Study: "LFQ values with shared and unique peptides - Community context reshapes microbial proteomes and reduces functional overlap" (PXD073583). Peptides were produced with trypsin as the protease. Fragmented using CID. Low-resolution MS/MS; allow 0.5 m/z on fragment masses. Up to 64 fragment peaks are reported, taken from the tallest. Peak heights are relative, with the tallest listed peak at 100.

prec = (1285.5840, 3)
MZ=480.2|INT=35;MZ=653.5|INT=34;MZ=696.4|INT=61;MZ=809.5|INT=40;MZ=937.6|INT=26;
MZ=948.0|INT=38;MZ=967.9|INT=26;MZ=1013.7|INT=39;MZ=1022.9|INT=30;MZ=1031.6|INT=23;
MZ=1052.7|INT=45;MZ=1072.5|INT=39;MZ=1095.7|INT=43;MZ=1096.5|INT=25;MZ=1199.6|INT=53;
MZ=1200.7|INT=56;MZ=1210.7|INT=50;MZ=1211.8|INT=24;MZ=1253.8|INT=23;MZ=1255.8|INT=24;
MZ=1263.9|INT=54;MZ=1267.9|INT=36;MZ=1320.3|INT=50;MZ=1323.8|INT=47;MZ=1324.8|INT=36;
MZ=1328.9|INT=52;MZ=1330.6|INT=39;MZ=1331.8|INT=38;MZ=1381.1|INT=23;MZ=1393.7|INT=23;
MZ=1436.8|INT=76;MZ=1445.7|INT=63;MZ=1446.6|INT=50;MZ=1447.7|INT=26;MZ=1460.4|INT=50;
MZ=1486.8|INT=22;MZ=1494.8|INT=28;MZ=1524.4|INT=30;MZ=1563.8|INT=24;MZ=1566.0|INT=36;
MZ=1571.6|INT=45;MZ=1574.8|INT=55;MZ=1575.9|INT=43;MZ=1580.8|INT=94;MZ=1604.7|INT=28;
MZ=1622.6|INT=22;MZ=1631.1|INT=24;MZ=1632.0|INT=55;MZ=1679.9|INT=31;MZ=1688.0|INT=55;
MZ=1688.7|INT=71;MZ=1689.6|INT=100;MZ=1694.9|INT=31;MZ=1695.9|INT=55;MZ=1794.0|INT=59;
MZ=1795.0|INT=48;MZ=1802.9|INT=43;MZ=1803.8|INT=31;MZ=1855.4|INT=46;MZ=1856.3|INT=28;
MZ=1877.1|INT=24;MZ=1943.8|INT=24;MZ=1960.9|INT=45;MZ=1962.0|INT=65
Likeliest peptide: TALESHEDLVDLLEEVTGTDLEDMFDQITDSMDK
Match confidence: 99%
Other contenders: nothing close
Modifications: none | Calculated monoisotopic mass: 3853.7285 Da | Mass error: +0.4 ppm | Intensity explained: 57% | Backbone bonds with an ion: 20 of 33 | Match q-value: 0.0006 | Protein: Uncharacterized protein (SAMN02745229_04003, A0A1M6G0C2) | Residues: 282-315
Assignments:
480.2: y4
696.4: y6
809.5: y7
937.6: y8
1052.7: y9
1199.6: y10
1330.6: y11
1445.7: y12
1574.8: y13
1802.9: y15
1960.9: y17
1031.6: y18(2+)
1381.1: y24(2+)
1486.8: y26(2+)
1095.7: b10
1210.7: b11
1323.8: b12
1436.8: b13
1566.0: b14
1694.9: b15
1794.0: b16
948.0: b17(2+)
1328.9: b24(2+)
1631.1: b29(2+)
1688.7: b30(2+)
1622.6: b29-NH3(2+)
1877.1: b17-H2O or y33(2+)
1096.5: b10+i
1211.8: b11+i
1324.8: b12+i
1331.8: y11+i
1446.6: y12+i
1575.9: y13+i
1795.0: b16+i
1803.8: y15+i
1962.0: y17+i